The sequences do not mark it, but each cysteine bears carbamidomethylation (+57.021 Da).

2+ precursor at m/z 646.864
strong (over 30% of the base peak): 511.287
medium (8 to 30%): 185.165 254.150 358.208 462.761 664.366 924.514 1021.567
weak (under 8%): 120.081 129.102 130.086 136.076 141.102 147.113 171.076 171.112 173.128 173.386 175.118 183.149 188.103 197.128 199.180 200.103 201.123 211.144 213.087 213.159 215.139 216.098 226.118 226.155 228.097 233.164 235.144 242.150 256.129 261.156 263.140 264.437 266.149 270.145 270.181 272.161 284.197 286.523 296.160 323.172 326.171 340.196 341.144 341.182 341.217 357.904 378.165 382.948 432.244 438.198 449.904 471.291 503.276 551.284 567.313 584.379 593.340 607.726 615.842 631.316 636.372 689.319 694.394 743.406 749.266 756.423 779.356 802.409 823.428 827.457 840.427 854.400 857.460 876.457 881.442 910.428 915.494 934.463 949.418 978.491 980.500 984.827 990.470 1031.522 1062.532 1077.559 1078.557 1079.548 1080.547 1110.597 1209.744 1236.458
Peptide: ASLPPAGDILPNK (0.99)
Elemental formula: C58H97N15O18; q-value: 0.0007; Observed mass: 1291.713 Da; Specificity: one end was not made by the enzyme
Peak identities: 147.11 = y1, 261.16 = y2, 358.21 = y3, 471.29 = y4, 584.38 = y5, 756.42 = y7, 827.46 = y8, 924.51 = y9, 462.76 = y9++, 1021.57 = y10, 511.29 = y10++, 272.16 = b3, 129.10 = y1-H2O, 130.09 = y1-NH3, 340.20 = y3-H2O, 341.18 = y3-NH3, 254.15 = b3-H2O, 173.13 = internal SL-CO, 183.15 = internal LP-CO, 201.12 = internal SL, 211.14 = internal LP, 226.12 = internal PAG, 266.15 = internal PPA, 323.17 = internal PPAG, 341.14 = internal PAGD, 438.20 = internal PPAGD, 551.28 = internal PPAGDI, 567.31 = internal PAGDIL

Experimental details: Fecal microbes isolated by differential centrifugation; triflic acid protein extraction, reduction, alkylation, trypsin digestion (or FP-probe streptavidin enrichment); C18 desalting; 4 h nano C18 gradient; Orbitrap Fusion DDA, MS1 120K, MS2 30K. Experimental condition: organism: human gut microbiota; material: fecal microbes (stool). Cleavage enzyme: trypsin. MS instrument: Orbitrap Fusion | fragmentation: HCD.